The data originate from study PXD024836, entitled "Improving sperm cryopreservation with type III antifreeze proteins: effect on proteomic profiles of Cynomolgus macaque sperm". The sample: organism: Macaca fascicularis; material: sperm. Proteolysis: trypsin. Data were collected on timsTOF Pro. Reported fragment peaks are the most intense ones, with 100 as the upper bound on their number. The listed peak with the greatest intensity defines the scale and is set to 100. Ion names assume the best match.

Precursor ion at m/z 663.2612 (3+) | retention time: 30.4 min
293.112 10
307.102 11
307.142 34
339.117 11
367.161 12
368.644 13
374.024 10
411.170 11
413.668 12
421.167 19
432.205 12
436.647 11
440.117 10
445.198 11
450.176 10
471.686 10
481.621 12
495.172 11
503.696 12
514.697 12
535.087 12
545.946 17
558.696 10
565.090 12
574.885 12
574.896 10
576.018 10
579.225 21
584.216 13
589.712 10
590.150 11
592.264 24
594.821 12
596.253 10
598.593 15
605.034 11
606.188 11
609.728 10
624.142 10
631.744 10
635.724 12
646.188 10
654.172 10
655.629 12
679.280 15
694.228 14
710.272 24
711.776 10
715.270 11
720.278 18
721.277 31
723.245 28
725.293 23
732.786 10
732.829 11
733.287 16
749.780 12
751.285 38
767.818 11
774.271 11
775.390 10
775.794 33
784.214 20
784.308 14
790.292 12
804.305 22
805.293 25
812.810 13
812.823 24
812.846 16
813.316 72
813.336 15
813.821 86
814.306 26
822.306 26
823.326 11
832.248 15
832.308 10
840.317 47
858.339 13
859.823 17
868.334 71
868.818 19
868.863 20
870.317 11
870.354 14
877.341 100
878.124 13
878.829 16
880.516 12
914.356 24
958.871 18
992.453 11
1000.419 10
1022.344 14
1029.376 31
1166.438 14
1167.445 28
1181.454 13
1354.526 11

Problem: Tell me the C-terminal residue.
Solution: Lysine (K).

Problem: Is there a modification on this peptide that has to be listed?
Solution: Yes, modified as follows: carbamidomethylation on C11 and carbamidomethylation on C14.

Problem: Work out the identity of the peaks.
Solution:
y(2) +C[Carbamidomethyl]K	307.14
y(5) +C[Carbamidomethyl]FH	751.29
y(6) +Y	914.36
y(7) +D	1029.38
y(8) +H	1166.44
y(10)++ +SW	720.28
y(11)++ +Q	784.31
y(12)++ +G	812.82
y(13)++ +E	877.34
y(14)++ +Y	958.87
b(4)	421.17
y(10)-NH3++	711.78
y(11)-NH3++	775.79
y(12)-NH3++	804.31
y(13)-H2O++	868.33
y(13)-NH3++	868.82
b(8)-NH3++	471.69
b(13)-H2O++	832.31

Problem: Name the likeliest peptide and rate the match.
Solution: AYEGQSWHDYC[Carbamidomethyl]FHC[Carbamidomethyl]K [99%]

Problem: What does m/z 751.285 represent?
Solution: m/z 751.285 is y(5): the last 5 residues (CFHCK), charge 1+.

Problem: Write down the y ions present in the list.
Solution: y2, y5, y6, y7, y8, y10, y11, y12, y13 and y14.

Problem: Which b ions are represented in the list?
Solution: b4.